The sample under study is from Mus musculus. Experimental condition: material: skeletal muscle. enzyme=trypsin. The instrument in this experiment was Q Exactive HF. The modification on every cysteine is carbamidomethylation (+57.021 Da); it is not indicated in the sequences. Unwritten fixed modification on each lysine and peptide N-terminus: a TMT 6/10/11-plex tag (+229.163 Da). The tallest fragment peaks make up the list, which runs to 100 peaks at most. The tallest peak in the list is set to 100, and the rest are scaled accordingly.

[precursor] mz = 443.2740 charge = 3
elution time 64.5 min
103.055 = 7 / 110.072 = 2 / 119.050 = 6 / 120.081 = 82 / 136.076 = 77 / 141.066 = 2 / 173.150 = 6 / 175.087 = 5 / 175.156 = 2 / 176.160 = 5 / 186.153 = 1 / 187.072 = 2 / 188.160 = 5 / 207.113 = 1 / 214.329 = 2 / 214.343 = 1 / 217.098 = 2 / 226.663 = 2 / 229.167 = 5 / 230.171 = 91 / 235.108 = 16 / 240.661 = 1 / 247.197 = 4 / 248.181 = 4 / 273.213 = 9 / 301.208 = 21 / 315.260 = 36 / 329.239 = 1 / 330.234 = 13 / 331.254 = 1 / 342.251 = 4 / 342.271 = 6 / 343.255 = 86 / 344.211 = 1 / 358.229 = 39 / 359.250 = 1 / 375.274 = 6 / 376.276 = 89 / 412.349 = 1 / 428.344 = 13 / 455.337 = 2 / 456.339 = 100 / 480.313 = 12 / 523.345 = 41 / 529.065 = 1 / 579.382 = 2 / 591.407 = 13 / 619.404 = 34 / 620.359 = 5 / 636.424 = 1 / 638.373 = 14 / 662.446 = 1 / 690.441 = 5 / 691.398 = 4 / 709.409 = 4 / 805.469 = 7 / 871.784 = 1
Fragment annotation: b2 456.339 | tag ion 230.171 | y1 376.276 | b1 343.255 | Imm-F 120.081 | Imm-Y 136.076 | y2 523.345 | a1 315.260 | b3 619.404 | int YA 235.108 | y3 638.373 | a3 591.407 | a2 428.344 | b5 805.469 | b4 690.441 | y3-H2O 620.359 | y4 709.409 | y4-H2O 691.398 | int AD 187.072 | a4 662.446 | y1-NH3 359.250 | int YA-CO 207.113
Possible identities:
1. ILYADFK	firm, 99%
Mods: only the fixed ones
Theoretical neutral mass: 1326.7953 Da
Mass error: +3.6 ppm
Share of listed intensity explained: 80%
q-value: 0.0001
Observed mass: 1326.800 Da